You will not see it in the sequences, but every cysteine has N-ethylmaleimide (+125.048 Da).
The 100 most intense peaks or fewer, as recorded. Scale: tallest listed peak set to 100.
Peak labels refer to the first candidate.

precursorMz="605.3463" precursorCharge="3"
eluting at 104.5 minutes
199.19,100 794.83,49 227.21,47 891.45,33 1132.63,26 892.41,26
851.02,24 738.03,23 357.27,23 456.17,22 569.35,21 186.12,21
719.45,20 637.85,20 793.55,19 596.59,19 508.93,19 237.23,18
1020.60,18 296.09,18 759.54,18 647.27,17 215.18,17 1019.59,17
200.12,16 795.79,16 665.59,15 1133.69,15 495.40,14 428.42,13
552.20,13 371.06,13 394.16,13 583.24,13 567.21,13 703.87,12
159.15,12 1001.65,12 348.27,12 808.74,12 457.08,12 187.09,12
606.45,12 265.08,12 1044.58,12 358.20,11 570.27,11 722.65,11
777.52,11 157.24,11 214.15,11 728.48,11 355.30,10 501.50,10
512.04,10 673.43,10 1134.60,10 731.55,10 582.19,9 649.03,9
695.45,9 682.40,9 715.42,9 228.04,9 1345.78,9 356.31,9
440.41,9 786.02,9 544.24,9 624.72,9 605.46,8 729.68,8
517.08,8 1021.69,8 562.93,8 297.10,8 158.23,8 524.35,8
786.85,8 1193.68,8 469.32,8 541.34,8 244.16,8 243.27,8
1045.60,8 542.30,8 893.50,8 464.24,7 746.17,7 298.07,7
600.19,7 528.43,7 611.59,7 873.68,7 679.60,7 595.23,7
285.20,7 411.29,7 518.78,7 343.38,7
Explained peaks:
| m/z | ion |
|---|---|
| 199.19 | a2 |
| 227.21 | b2 |
| 296.09 | y2 |
| 411.29 | y10+++ |
| 469.32 | b4 |
| 544.24 | y4 |
| 673.43 | y11++ |
| 682.40 | b6 |
| 738.03 | y12++ |
| 794.83 | y13++ |
| 851.02 | y14++ |
| 891.45 | y7 |
| 1019.59 | y8 |
| 1020.60 | b9 |
| 1021.69 | b9 isotope |
| 1132.63 | y9 |
| 1345.78 | y11 |
Candidates:
1. ILLENVLKPLHFTYN | 99%
Modifications: none
Monoisotopic mass: 1813.0138 Da
Backbone bonds with an ion: 11 of 14
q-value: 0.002
Source protein: Ubiquitin-protein ligase E3C (UBE3C, Q15386)
Protein positions: 236-250
Neutral mass: 1813.017 Da
Termini: one end was not made by the enzyme
Residues whose order the peaks leave open: L10-H11, F12-T13, Y14-N15

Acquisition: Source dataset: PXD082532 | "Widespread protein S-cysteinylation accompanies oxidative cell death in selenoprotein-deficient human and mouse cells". The study covers Homo sapiens and Mus musculus. In situ TCA precipitation, lysis with NEM thiol blocking, acetone re-precipitation, in-gel trypsin digestion; C18 nanoLC 130-min gradient, Orbitrap Fusion Lumos with FAIMS (-40/-55/-70 V), DDA with HCD and ion-trap MS2. The proteins underwent trypsin digestion. Spectra were acquired by HCD fragmentation; the instrument was Orbitrap Fusion Lumos. Expect fragment mass errors of up to 0.5 m/z.